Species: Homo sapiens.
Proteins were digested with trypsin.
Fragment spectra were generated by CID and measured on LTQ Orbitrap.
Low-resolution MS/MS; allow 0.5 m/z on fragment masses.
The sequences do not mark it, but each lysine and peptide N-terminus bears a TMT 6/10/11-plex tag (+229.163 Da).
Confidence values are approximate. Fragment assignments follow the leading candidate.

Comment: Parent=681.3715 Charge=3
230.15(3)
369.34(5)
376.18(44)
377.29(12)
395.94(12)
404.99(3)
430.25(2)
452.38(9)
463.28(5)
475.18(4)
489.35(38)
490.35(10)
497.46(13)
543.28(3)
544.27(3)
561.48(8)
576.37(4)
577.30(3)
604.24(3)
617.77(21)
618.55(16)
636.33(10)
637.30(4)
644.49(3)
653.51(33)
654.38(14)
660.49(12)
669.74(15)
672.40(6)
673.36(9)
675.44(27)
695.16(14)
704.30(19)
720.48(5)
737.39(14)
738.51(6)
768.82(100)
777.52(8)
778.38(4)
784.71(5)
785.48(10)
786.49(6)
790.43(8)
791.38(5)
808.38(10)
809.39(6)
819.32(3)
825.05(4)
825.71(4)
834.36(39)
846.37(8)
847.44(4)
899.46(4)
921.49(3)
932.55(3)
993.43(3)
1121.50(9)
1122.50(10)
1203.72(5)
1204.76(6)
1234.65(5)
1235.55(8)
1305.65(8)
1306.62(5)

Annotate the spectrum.
y1 = 376.18, y2 = 489.35, y3 = 636.33, y4 = 737.39, y4(2+) = 369.34, y5 = 808.38, y6 = 921.49, b6 = 846.37, b7 = 993.43, b7(2+) = 497.46, b8 = 1121.50, b8(2+) = 561.48, b9 = 1234.65, b9(2+) = 617.77, b10 = 1305.65, b10(2+) = 653.51, b11(2+) = 704.30, b12(2+) = 777.52, b13(2+) = 834.36, y5-18 = 790.43, y11-18(2+) = 785.48, b12-18(2+) = 768.82, b13-18(2+) = 825.05, precursor-18(3+) = 675.44, y1 13C = 377.29, y2 13C = 490.35, y3 13C = 637.30, y4 13C = 738.51, y5 13C = 809.39, b6 13C = 847.44, b10 13C = 1306.62

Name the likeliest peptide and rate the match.
  AGPFDEFQIATM(ox)LK (prob. 99%)

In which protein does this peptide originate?
Serine/threonine-protein kinase 26 (STK26, Q9P289), residues 113 to 126.

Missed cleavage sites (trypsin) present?
None present.

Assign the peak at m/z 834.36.
It is b13(2+) at m/z 834.36: the first 13 residues (AGPFDEFQIATML), charge 2+.

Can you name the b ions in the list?
b6, b7, b8, b9, b10, b11, b12 and b13.